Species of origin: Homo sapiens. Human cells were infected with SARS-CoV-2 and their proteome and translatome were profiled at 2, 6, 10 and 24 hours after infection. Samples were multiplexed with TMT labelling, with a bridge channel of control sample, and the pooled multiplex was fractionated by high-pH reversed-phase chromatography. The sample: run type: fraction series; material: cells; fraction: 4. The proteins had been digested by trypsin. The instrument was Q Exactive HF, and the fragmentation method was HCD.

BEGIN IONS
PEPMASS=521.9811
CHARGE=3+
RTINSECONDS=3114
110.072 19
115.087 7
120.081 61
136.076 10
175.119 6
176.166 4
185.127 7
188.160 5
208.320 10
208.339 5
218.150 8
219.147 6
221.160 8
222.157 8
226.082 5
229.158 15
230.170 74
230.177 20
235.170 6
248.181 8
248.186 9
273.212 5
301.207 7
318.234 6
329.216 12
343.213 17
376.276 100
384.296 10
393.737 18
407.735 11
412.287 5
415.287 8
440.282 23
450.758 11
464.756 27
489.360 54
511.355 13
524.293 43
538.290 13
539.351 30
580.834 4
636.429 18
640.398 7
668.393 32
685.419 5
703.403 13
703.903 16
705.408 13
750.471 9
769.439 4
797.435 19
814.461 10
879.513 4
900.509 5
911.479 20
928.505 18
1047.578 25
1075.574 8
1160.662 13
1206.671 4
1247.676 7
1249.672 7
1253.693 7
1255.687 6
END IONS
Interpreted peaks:
* 376.276 = y1
* 489.360 = y2
* 636.429 = y3
* 750.471 = y4
* 879.513 = y5
* 301.207 = b1
* 229.158 = b2^2
* 685.419 = b4
* 343.213 = b4^2
* 814.461 = b5
* 407.735 = b5^2
* 928.505 = b6
* 464.756 = b6^2
* 1075.574 = b7
* 538.290 = b7^2
* 440.282 = b2-17
* 539.351 = b3-17
* 668.393 = b4-17
* 797.435 = b5-17
* 911.479 = b6-17
* 273.212 = a1
* 900.509 = a6
* 1047.578 = a7
* 120.081 = immonium F
* 230.170 = tag ion
Sequence: [TMT6plex]-ARVEENFLK[TMT6plex], almost certain
PTMs: a TMT 6/10/11-plex tag on the N-terminus and a TMT 6/10/11-plex tag on K9; Theoretical neutral mass: 1562.9186 Da; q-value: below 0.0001; Source protein: PAT complex subunit CCDC47 (CCDC47, Q96A33); Protein positions: 411-419; Organism: Homo sapiens; Order taken from the database: V3-E4